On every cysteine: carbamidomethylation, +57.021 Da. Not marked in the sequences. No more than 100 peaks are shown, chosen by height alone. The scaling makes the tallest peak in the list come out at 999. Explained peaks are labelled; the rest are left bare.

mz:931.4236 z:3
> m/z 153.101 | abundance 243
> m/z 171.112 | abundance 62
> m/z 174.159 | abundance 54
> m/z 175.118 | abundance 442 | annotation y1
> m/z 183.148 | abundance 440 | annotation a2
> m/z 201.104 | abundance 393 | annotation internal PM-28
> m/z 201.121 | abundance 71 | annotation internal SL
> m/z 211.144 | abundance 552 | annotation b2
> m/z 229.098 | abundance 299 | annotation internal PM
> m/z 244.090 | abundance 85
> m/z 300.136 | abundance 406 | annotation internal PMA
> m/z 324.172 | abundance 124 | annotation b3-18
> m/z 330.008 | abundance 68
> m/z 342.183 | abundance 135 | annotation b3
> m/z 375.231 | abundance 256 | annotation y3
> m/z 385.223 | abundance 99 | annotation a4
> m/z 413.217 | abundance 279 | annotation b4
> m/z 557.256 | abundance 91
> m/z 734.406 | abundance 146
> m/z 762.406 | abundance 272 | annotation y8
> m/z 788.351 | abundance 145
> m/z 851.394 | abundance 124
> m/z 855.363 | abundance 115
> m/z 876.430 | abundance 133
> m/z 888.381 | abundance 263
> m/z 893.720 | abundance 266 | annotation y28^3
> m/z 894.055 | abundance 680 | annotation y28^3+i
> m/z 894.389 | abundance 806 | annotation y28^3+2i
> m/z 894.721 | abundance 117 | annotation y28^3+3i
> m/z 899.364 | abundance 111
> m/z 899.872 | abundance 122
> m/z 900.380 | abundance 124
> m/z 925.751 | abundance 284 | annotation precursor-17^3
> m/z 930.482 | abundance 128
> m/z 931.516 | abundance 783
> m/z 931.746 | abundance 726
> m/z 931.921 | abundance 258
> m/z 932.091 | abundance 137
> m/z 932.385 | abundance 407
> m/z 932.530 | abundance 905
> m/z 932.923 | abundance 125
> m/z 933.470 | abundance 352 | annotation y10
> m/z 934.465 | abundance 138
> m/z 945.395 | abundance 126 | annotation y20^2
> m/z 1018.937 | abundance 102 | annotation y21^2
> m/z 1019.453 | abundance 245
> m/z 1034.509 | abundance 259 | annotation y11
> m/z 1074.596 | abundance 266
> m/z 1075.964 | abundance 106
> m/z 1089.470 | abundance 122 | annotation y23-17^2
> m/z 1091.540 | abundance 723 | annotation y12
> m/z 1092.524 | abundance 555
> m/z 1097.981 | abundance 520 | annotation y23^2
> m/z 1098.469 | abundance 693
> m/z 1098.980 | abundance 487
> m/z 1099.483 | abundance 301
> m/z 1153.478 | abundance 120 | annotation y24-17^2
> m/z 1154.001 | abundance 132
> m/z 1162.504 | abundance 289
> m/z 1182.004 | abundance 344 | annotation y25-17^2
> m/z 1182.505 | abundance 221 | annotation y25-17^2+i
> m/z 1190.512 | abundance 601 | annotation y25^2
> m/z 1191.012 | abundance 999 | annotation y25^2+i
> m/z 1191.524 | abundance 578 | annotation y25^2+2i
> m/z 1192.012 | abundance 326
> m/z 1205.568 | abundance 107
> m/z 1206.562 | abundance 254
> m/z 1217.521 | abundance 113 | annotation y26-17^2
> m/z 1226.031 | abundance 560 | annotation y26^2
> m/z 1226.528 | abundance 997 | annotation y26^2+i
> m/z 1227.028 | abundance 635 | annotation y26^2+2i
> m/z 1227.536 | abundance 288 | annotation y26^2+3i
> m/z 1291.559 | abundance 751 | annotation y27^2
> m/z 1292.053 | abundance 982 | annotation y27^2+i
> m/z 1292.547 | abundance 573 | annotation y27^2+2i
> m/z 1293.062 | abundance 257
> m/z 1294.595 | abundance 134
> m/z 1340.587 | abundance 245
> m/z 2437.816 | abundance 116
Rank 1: LPMAGQGTFSTQGNSSDGTGNGGSSVSLR plus a sodium ion in place of a proton (+21.982 Da), site not determined [40%]

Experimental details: For digestion, trypsin was used. Acquisition instrument: Q Exactive.